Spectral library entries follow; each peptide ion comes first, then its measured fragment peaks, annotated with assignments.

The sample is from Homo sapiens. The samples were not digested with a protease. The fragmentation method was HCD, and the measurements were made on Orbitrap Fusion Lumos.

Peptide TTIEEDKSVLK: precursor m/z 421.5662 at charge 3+
110.0715	35	?
112.0758	90	?
120.0809	206	?
129.0659	32	?
129.1024	470	y(1)-H2O+
130.0863	794	y(1)-NH3+
136.0758	142	?
147.1129	378	y(1)+
157.0972	264	?
159.0765	54	?
159.1129	43	int(SV-CO)
165.0546	32	?
166.0863	238	?
169.1339	61	?
175.1078	540	a(2)+
182.0813	50	?
185.0922	110	b(2)-H2O+
187.1082	36	int(SV)
187.1442	781	?
197.1286	109	?
199.1806	40	?
203.1027	288	b(2)+
207.1130	33	?
212.1648	42	?
215.1391	454	y(4)-NH3++
226.1184	57	?
226.1553	84	?
231.0977	42	int(EE-CO)
240.1336	34	?
241.0820	57	int(EE-H2O)
242.1862	45	y(2)-H2O+
243.1340	240	int(IE)
244.1280	72	int(DK)
253.1183	118	?
254.1499	35	?
259.0928	43	int(EE)
260.1969	186	y(2)+
276.1008	38	?
284.6832	38	?
287.6996	49	y(5)++
298.1762	40	b(3)-H2O+
307.7253	29	?
332.0538	56	?
334.7290	61	?
335.2291	99	?
340.1618	54	?
344.1813	31	int(TIE)
345.2128	84	y(6)++
356.1086	29	?
359.2650	57	y(3)+
371.2219	63	?
383.1931	29	?
385.2741	30	?
397.1838	32	?
400.7291	119	y(7)-H2O++
400.8872	147	?
404.1594	57	?
409.7349	56	y(7)++
428.2874	51	y(4)-H2O+
439.8447	33	?
442.1938	29	?
446.2977	239	y(4)+
454.2286	34	?
456.2458	33	?
465.2507	549	y(8)-H2O++
474.2562	300	y(8)++
484.2047	30	?
525.2417	29	?
530.7982	438	y(9)++
541.2620	58	?
543.3157	31	?
553.2249	42	?
559.2717	38	?
571.2353	76	?
572.3150	41	y(10)-H2O++
574.3922	167	y(5)+
581.3217	166	y(10)++
585.3750	46	?
589.2440	38	?
614.4413	57	?
627.2626	30	?
652.2916	36	?
654.3463	37	?
670.3038	113	?
672.3578	45	?
684.3223	32	?
688.3143	92	?
689.4193	209	y(6)+
702.3334	43	?
755.3927	34	?
765.3768	36	?
773.4039	39	?
783.3873	131	?
800.4517	108	y(7)-H2O+
801.3922	141	?
818.4626	635	y(7)+
914.4814	41	?
929.4944	189	y(8)-H2O+
947.5050	999	y(8)+
957.4889	30	?
Confidence: 0.99

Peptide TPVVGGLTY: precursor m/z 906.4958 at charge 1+
120.0806	50	?
127.0862	50	?
129.1024	125	?
136.0755	63	Y immonium
143.1177	45	?
152.0566	38	?
155.0814	99	?
169.0970	49	?
169.1335	192	?
171.0762	58	?
171.1127	202	a(2)+
178.2188	38	?
182.0812	43	y(1)+
185.1285	42	?
197.1284	294	?
199.1077	303	b(2)+
214.1189	98	int(VGG)
214.1550	48	?
215.1393	64	?
219.0797	75	?
226.1182	58	?
228.1336	51	int(GGL)
236.1393	40	?
244.1287	39	?
253.1549	35	?
254.1497	64	int(GLT-H2O)
258.1444	47	?
261.0901	53	?
265.1175	39	y(2)-H2O+
272.1601	47	int(GLT)
280.1656	228	?
283.1278	159	y(2)+
283.1768	37	?
296.1964	235	int(PVV)
297.1554	68	?
298.1759	999	b(3)+
299.2074	160	?
302.1158	75	?
311.1712	160	?
315.1667	37	?
318.1120	69	?
325.2242	36	?
327.2025	121	int(VGGL)
329.1810	169	int(GGLT)
332.1637	64	?
353.2184	55	int(PVVG)
355.1972	69	?
365.2182	45	?
366.2385	39	?
367.2351	43	?
369.2493	217	a(4)+
373.1541	92	?
379.2346	68	b(4)-H2O+
382.2448	84	?
383.2297	37	?
391.1657	35	?
394.2080	42	?
397.2444	379	b(4)+
400.2549	51	?
403.2013	47	?
408.2242	40	?
409.2440	34	?
410.2396	194	int(PVVGG)
412.2187	61	?
426.2344	71	?
426.2689	38	a(5)+
428.2489	100	?
435.2249	38	y(4)-H2O+
436.2545	97	b(5)-H2O+
454.2664	130	b(5)+
465.2784	38	?
472.2213	60	?
474.2368	67	?
483.2947	40	a(6)+
484.2219	36	?
485.2260	65	?
486.2393	88	?
492.2462	70	y(5)-H2O+
493.2766	209	b(6)-H2O+
495.3303	100	?
502.2328	45	?
507.2930	55	?
511.2869	282	b(6)+
514.2705	37	?
523.3236	121	int(PVVGGL)
525.3040	45	?
583.2761	39	?
585.3068	49	?
591.3181	107	y(6)-H2O+
596.3772	296	a(7)+
606.3616	191	b(7)-H2O+
609.3234	70	y(6)+
624.3715	238	b(7)+
640.3121	45	?
679.3311	65	?
680.3312	132	?
689.3973	43	?
707.4095	76	b(8)-H2O+
805.4446	83	y(8)+
888.4840	43	prec-H2O+
Confidence: 0.99

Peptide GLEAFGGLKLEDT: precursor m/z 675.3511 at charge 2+
110.0711	265	?
112.0504	79	?
118.1117	83	?
118.6725	68	?
119.5343	68	?
120.0650	88	y(1)+
120.0809	653	F immonium
120.1069	66	?
124.1355	86	?
127.1223	82	?
129.1023	681	?
130.2732	74	?
136.0757	744	?
143.1177	424	a(2)+
143.6402	89	?
144.8542	90	?
145.2084	80	?
153.6542	106	?
155.0810	123	?
156.4203	86	?
159.0756	106	?
159.0913	140	?
159.1127	261	?
165.0543	301	?
171.1126	365	b(2)+
174.3312	122	?
178.2177	417	?
181.0971	105	?
182.0808	999	?
183.1491	140	?
186.5329	92	?
187.1077	205	?
199.1076	120	?
199.1802	147	?
201.0864	128	?
201.1230	227	?
205.0635	115	?
215.1387	162	?
217.1331	132	?
229.1179	203	?
235.0928	127	y(2)+
245.0761	123	?
245.1146	113	?
245.1283	295	?
246.7239	108	?
253.1184	283	?
257.1786	125	?
258.1445	169	?
273.1879	98	?
277.1537	158	?
300.1544	302	b(3)+
320.7198	104	?
330.1651	169	?
342.3540	111	?
367.1981	118	?
371.1946	137	b(4)+
409.2090	109	?
433.2168	131	?
438.2060	416	?
446.7445	337	?
458.2405	150	?
478.7443	172	?
500.2089	141	?
512.2289	142	?
517.2405	426	?
517.7408	516	?
520.5394	124	?
520.7297	280	?
529.2068	135	?
538.7623	214	?
540.2380	157	?
543.2324	161	?
553.3860	146	?
581.3484	123	?
605.3101	294	y(5)+
624.7593	157	?
642.8290	289	?
657.2295	140	?
702.2982	207	?
757.3953	141	?
832.4413	382	y(8)+
862.4648	331	?
875.4069	239	?
893.4141	882	?
909.5494	187	?
979.5108	331	y(9)+
1097.4730	364	?
1252.6970	140	?
Confidence: 0.99

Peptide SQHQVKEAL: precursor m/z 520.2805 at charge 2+
110.0714	361	H immonium
127.0866	330	?
129.0657	80	?
129.1023	753	?
130.0861	96	?
132.0654	102	?
132.1019	298	y(1)+
136.0615	118	?
136.0757	78	?
141.0658	101	?
143.0812	110	?
145.0968	113	?
147.1127	108	?
149.0445	182	?
150.0442	83	?
155.0814	263	?
156.0768	88	?
159.0761	124	?
167.0551	127	?
167.0810	127	?
169.0970	79	?
171.0764	241	?
173.0917	127	?
178.2168	159	?
181.0604	167	?
185.0918	90	?
195.0761	109	?
195.1128	90	?
199.0711	132	b(2)-NH3+
201.0865	111	?
203.1391	310	y(2)+
212.1025	119	?
216.0977	415	b(2)+
228.1337	101	?
229.1181	227	?
242.1134	78	?
259.0745	117	?
266.1255	207	?
281.0511	98	?
282.0507	171	?
284.1593	77	?
299.0617	431	?
300.0614	463	?
301.0584	100	?
333.1887	103	?
335.1452	176	b(3)-H2O+
344.9760	104	?
345.9765	123	?
347.1862	156	?
353.1571	342	b(3)+
360.0281	104	?
365.1919	78	int(HQV)
401.7012	76	?
405.2175	88	?
410.2100	166	b(7)-H2O++
412.7348	999	y(7)++
415.0364	96	?
416.0400	268	?
419.2143	370	b(7)++
428.2091	84	?
437.1544	98	?
440.7344	143	?
446.2210	127	b(8)-NH3++
454.7330	477	b(8)++
460.2780	274	y(4)+
463.7364	80	?
468.2459	90	y(8)-NH3++
481.2155	466	b(4)+
487.7520	86	?
493.7575	296	?
502.7624	86	?
505.2699	261	?
511.2605	220	?
511.7692	241	prec-NH3++
534.2665	181	?
559.3448	221	y(5)+
580.2839	617	b(5)+
584.3057	78	?
597.3115	110	?
602.3142	708	?
603.0720	126	?
622.3312	84	?
651.3215	108	?
667.3203	79	?
670.3807	130	y(6)-NH3+
677.2506	89	?
680.3318	154	?
687.4041	233	y(6)+
693.3690	188	?
708.3822	105	b(6)+
715.4018	201	?
719.3704	271	?
764.2843	93	?
802.4014	111	?
811.4037	416	?
819.4109	200	b(7)-H2O+
824.4629	514	y(7)+
837.4186	116	b(7)+
882.4250	80	?
908.4538	129	b(8)+
Confidence: 0.99

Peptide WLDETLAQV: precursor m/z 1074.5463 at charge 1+
114.1036	54	?
114.2754	67	?
120.0806	111	?
121.8371	54	?
126.4123	66	?
129.1020	189	?
130.0646	71	?
136.0758	130	?
152.0568	77	?
155.5376	68	?
159.0916	752	W immonium
173.1280	81	?
178.2134	154	?
178.2209	153	?
183.1131	73	?
185.1284	99	?
187.0874	91	?
187.1439	85	?
197.1285	91	?
200.1028	350	?
200.1414	81	?
201.1241	79	?
213.0866	272	?
215.1391	302	?
226.1188	82	?
226.1549	74	?
228.1340	390	y(2)-H2O+
229.1186	455	?
231.0970	95	?
236.1404	89	?
245.0771	310	?
246.1449	156	y(2)+
255.1493	176	?
258.1239	181	?
272.1754	880	a(2)+
283.1434	127	?
286.1759	167	int(TLA)
300.1549	172	?
300.1705	595	b(2)+
308.1607	145	?
313.1870	117	int(LAQ)
326.1708	300	int(ETL-H2O)
328.1138	763	int(DET-H2O)
344.1811	139	int(ETL)
346.1244	756	int(DET)
358.1606	250	int(LDE)
366.1834	129	?
371.2072	143	?
383.2081	227	?
397.2091	125	?
398.1713	450	?
401.2197	112	?
415.1965	511	b(3)+
423.1893	120	?
425.2405	147	?
441.1974	999	?
459.2096	565	int(LDET)
484.2453	109	?
498.2338	142	?
512.2385	269	?
514.1921	146	?
516.2454	271	a(4)+
530.2487	370	?
544.2401	246	b(4)+
554.2819	182	?
596.2737	104	?
599.2864	101	?
600.2668	212	?
610.2505	106	?
617.2939	108	a(5)+
625.3193	125	?
627.2773	607	b(5)-H2O+
643.3295	147	y(6)-NH3+
645.2827	372	b(5)+
686.3127	135	?
695.3389	133	?
698.3143	190	?
712.3681	111	?
716.3253	133	?
730.3779	135	a(6)+
740.3616	182	b(6)-H2O+
758.3728	254	b(6)+
811.3970	205	b(7)-H2O+
823.7178	101	?
827.2368	107	?
829.4099	228	b(7)+
928.3632	301	?
1038.6631	145	?
Confidence: 0.90
Also possible: DWLTELANI, probability 0.05